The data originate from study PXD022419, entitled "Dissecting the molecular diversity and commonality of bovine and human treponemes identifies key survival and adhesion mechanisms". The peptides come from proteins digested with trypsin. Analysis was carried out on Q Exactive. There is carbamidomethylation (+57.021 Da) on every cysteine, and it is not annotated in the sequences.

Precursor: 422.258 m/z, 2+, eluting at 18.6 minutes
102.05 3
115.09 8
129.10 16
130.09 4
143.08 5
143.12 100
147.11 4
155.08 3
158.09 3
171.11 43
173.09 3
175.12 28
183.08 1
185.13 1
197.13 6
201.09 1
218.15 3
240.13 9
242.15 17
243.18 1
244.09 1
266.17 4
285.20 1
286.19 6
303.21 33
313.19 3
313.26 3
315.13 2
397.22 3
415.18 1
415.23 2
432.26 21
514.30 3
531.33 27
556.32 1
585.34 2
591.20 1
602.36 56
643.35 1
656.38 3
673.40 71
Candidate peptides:
1. GLAAVEKR: 99%
Modifications: none | Elemental formula: C36H66N12O11 | Matched intensity: 87% | Cleavages seen: 6 of 7 | Measured neutral mass: 842.501 Da | Order not fixed by the main ion series: G1-L2
What each peak is:
102.05 3 imm(E)
115.09 8 int(AA-CO)
129.10 16 ?
130.09 4 ?
143.08 5 int(AA)
143.12 100 a_2
147.11 4 ?
155.08 3 ?
158.09 3 y_1-NH3
171.11 43 b_2
173.09 3 ?
175.12 28 y_1
183.08 1 ?
185.13 1 int(LA)
197.13 6 ?
201.09 1 ?
218.15 3 ?
240.13 9 ?
242.15 17 b_3
243.18 1 ?
244.09 1 ?
266.17 4 y_4 2+
285.20 1 a_4
286.19 6 y_2-NH3
303.21 33 y_2
313.19 3 b_4
313.26 3 ?
315.13 2 ?
397.22 3 ?
415.18 1 ?
415.23 2 y_3-NH3
432.26 21 y_3
514.30 3 y_4-NH3
531.33 27 y_4
556.32 1 ?
585.34 2 y_5-NH3
591.20 1 ?
602.36 56 y_5
643.35 1 ?
656.38 3 y_6-NH3
673.40 71 y_6